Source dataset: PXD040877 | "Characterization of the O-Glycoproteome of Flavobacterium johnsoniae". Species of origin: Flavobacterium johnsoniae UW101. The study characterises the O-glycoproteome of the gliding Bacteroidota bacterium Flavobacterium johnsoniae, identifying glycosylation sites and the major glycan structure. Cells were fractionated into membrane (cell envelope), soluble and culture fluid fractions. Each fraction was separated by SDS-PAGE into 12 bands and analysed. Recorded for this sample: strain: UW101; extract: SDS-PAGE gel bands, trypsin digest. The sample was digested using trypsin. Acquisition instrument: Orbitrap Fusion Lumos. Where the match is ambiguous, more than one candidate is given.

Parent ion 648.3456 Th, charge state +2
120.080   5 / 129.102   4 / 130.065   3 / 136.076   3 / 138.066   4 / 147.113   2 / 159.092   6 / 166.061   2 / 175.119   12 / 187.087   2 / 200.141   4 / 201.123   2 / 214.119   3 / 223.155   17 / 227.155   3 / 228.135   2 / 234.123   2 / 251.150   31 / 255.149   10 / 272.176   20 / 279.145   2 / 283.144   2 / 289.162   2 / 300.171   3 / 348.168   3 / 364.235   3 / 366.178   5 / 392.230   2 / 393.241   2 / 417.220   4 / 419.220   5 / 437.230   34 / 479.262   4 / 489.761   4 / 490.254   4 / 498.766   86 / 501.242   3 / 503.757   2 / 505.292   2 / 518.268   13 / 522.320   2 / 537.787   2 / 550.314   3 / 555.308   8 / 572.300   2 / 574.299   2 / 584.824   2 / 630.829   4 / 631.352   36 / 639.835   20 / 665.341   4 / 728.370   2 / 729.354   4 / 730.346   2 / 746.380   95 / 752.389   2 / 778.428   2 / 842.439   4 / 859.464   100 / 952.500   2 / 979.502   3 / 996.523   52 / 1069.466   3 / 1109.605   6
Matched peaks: 175.119 -> y1 | 289.162 -> y2 | 417.220 -> y3 | 518.268 -> y4 | 631.352 -> y5 | 746.380 -> y6 | 859.464 -> y7 | 996.523 -> y8 | 498.766 -> y8(2+) | 1109.605 -> y9 | 555.308 -> y9(2+) | 300.171 -> b2 | 437.230 -> b3 | 550.314 -> b4 | 665.341 -> b5 | 778.428 -> b6 | 501.242 -> y4-NH3 | 728.370 -> y6-H2O | 729.354 -> y6-NH3 | 842.439 -> y7-NH3 | 979.502 -> y8-NH3 | 489.761 -> y8-H2O(2+) | 490.254 -> y8-NH3(2+) | 419.220 -> b3-H2O | 272.176 -> a2 | 522.320 -> a4 | 639.835 -> parent-NH3(2+) | 223.155 -> internal LH-CO | 251.150 -> internal LH | 364.235 -> internal LHL | 366.178 -> internal HLD | 479.262 -> internal LHLD | 159.092 -> imm. W
Possible peptides:
* WLHLDITQNR (confident, 99%)
Formula: C58H90N18O16; Explained intensity: 87%; Cleavages seen: 9 of 9; Source protein: Uncharacterized protein (Fjoh_1903, A5FIM8); Location: 68-77; Protein's organism: Flavobacterium johnsoniae